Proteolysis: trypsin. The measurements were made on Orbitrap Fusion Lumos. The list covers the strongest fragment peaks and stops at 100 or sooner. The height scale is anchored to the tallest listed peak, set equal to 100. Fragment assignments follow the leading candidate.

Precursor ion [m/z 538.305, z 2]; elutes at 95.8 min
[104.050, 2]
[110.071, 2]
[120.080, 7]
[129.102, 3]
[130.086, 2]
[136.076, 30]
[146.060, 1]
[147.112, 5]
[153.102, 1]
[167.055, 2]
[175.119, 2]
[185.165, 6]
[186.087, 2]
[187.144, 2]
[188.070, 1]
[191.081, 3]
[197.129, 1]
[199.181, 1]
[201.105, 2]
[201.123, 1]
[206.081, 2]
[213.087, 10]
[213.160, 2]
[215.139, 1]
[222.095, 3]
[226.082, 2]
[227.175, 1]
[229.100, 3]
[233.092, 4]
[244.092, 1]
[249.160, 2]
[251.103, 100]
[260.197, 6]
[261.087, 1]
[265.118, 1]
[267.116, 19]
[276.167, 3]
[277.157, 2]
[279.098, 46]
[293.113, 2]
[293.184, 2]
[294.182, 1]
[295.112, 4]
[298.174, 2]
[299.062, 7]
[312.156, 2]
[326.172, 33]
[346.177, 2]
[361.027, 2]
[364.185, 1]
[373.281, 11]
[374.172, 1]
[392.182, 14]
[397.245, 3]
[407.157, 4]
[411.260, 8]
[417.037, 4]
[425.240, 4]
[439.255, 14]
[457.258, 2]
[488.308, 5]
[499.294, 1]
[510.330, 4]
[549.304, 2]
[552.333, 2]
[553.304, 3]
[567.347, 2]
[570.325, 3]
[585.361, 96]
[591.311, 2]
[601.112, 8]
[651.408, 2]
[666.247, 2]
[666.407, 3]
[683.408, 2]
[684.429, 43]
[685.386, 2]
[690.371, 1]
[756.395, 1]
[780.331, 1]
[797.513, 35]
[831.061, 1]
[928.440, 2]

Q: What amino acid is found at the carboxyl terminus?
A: Lysine, i.e. K.

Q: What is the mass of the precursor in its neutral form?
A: The expression (m/z − 1.00728) × 2 evaluates to 1074.595 Da.

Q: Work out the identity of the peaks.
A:
147.112  y1
260.197  y2
373.281  y3
488.308  y4
585.361  y5
293.184  y5++
684.429  y6
797.513  y7
279.098  b2
392.182  b3
129.102  y1-H2O
130.086  y1-NH3
567.347  y5-H2O
261.087  b2-H2O
374.172  b3-H2O
251.103  a2
364.185  a3
185.165  internal LV-CO
197.129  internal VP
199.181  internal LL-CO
213.087  internal PD
213.160  internal LV
227.175  internal LL
249.160  internal YL-CO
277.157  internal YL
312.156  internal VPD
326.172  internal PDL
425.240  internal LVPD
439.255  internal PDLL
136.076  imm Y

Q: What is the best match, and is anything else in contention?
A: DYLVPDLLK (prob. 99%)

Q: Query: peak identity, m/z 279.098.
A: The peak at m/z 279.098 is b2: the first 2 residues (DY), charge 1+.

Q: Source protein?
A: MTOR-associated protein MEAK7 (g.12398, A0A1B6FQ88, Cuerna arida), residues 47 to 55.

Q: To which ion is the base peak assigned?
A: The m/z 251.103 peak is a2, meaning the first 2 residues (DY), charge 1+, minus CO.

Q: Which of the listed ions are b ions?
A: b2 and b3.